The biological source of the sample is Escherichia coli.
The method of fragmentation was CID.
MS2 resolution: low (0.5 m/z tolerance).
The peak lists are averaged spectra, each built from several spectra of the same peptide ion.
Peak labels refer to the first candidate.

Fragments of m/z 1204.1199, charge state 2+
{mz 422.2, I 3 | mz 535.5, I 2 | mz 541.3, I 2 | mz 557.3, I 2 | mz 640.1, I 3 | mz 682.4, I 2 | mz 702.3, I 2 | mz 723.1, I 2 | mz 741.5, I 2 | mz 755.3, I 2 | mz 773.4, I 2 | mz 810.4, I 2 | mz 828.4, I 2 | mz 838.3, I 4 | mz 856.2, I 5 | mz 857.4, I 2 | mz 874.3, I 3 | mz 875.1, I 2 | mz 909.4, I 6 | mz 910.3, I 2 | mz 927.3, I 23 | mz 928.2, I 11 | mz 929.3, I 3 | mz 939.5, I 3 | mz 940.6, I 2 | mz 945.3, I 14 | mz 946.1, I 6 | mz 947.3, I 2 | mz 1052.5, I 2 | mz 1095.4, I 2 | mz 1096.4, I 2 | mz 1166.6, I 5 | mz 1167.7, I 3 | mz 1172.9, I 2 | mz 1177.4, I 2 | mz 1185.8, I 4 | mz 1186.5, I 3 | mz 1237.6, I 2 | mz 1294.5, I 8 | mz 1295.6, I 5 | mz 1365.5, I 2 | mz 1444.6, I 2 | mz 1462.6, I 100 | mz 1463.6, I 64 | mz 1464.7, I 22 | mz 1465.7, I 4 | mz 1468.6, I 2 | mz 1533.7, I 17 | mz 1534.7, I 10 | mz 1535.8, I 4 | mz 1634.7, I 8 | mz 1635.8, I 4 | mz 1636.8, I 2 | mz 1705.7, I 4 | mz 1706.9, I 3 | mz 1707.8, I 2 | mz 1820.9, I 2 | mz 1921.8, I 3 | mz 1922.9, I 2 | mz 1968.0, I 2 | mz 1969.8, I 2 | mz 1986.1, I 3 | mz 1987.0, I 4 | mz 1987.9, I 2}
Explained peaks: 422.2: y(4) | 682.4: y(6) +FI | 810.4: y(7) +Q | 939.5: y(8) +E | 1052.5: y(9) +I | 1166.6: y(10) +N | 1294.5: y(12) +GA | 1462.6: y(14) +PA | 1533.7: y(15) +A | 1634.7: y(16) +T | 1705.7: y(17) +A | 1820.9: y(18) +D | 1921.8: y(19) +T | 702.3: b(6) | 874.3: b(8) +AT | 945.3: b(9) +A | 1468.6: b(15) | 1444.6: y(14)-H2O | 755.3: b(7)-H2O | 856.2: b(8)-H2O | 927.3: b(9)-H2O | 1095.4: b(11)-H2O | 928.2: b(9)-H2O iso1 | 940.6: y(8) iso1 | 1167.7: y(10) iso1 | 1295.6: y(12) iso1 | 1463.6: y(14) iso1 | 1534.7: y(15) iso1 | 1635.8: y(16) iso1 | 1922.9: y(19) iso1
Proposed peptide: LC[Carbamidomethyl]LVTDATAPAGANIEQFIFAGK - 99%
Calculated monoisotopic mass: 2406.2253 Da
Bonds covered: 13 of 22
Organism: Escherichia coli